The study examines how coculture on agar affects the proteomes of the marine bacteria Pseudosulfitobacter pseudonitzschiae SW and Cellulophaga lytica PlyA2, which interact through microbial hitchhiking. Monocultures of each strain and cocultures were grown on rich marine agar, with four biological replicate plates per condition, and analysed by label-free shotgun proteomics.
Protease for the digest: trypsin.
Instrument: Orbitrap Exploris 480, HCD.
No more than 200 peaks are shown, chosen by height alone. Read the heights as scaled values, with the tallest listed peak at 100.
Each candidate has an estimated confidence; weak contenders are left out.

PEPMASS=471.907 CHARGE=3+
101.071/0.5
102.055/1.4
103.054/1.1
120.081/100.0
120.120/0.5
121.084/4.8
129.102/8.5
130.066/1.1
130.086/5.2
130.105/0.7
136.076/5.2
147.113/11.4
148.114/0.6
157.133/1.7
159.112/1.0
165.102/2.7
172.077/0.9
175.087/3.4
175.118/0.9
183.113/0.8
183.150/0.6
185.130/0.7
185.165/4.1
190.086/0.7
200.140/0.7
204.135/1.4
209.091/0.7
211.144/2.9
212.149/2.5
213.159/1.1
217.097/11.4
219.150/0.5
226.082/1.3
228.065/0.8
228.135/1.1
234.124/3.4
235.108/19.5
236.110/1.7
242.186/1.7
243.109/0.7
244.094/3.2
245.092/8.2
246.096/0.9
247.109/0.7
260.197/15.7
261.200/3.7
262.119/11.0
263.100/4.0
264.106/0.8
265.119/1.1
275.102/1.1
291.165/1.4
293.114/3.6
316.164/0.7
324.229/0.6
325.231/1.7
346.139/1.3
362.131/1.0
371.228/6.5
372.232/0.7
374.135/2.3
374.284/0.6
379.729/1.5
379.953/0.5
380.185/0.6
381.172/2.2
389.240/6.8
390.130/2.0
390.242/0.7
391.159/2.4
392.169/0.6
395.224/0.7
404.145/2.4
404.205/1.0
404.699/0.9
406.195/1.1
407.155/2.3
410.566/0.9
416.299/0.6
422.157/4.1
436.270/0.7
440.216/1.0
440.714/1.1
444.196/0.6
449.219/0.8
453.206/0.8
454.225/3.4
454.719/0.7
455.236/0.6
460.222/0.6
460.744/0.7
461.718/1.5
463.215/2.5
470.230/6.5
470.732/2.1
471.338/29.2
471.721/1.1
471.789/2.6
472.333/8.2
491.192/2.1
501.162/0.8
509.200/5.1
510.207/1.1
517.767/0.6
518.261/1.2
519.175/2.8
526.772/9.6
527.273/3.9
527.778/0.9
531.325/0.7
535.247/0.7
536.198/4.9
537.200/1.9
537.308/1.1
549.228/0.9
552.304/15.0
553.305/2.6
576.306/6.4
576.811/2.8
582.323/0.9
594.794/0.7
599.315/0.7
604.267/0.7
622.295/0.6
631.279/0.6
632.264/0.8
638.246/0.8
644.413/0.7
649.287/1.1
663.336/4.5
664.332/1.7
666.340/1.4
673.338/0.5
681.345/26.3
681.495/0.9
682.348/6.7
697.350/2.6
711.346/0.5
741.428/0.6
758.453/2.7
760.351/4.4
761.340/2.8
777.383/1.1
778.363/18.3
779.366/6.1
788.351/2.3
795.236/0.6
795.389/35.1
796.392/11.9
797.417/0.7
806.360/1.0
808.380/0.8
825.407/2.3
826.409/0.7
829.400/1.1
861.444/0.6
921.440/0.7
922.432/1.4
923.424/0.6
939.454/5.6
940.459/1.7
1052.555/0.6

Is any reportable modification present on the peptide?
None to report.

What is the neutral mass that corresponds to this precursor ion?
With 1.00728 as the proton mass, (m/z − 1.00728) × 3 = 1412.699 Da.

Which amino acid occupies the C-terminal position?
Lysine, written K.

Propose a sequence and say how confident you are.
DFVLNQDKYSGK
Certainty: 0.99
Also possible: none

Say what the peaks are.
| m/z | ion |
|---|---|
| 147.113 | y1 |
| 204.135 | y2 |
| 291.165 | y3 |
| 454.225 | y4 |
| 582.323 | y5 |
| 697.350 | y6 |
| 825.407 | y7 |
| 939.454 | y8 |
| 470.230 | y8^2+ |
| 526.772 | y9^2+ |
| 576.306 | y10^2+ |
| 263.100 | b2 |
| 129.102 | y1-H2O |
| 130.086 | y1-NH3 |
| 808.380 | y7-NH3 |
| 404.205 | y7-H2O^2+ |
| 404.699 | y7-NH3^2+ |
| 921.440 | y8-H2O |
| 922.432 | y8-NH3 |
| 461.718 | y8-NH3^2+ |
| 517.767 | y9-H2O^2+ |
| 518.261 | y9-NH3^2+ |
| 245.092 | b2-H2O |
| 235.108 | a2 |
| 185.165 | internal VL-CO |
| 200.140 | internal LN-CO |
| 213.159 | internal VL |
| 228.135 | internal LN |
| 243.109 | internal NQ |
| 244.094 | internal QD |
| 535.247 | internal QDKY |
| 101.071 | imm Q |
| 120.081 | imm F |
| 136.076 | imm Y |
| 121.084 | imm F isotope |
| 130.105 | y1-H2O isotope |
| 148.114 | y1 isotope |
| 236.110 | a2 isotope |
| 246.096 | b2-H2O isotope |
| 470.732 | y8^2+ isotope |
| 527.273 | y9^2+ isotope |
| 527.778 | y9^2+ 2nd isotope |
| 576.811 | y10^2+ isotope |
| 826.409 | y7 isotope |
| 940.459 | y8 isotope |
Another precursor seems to contribute: FNEYELK, 2+, precursor 471.73. Ions: y2 260.197, b2 262.119, y3 389.240, b3 391.159, y4 552.304, y5 681.345, y6 795.389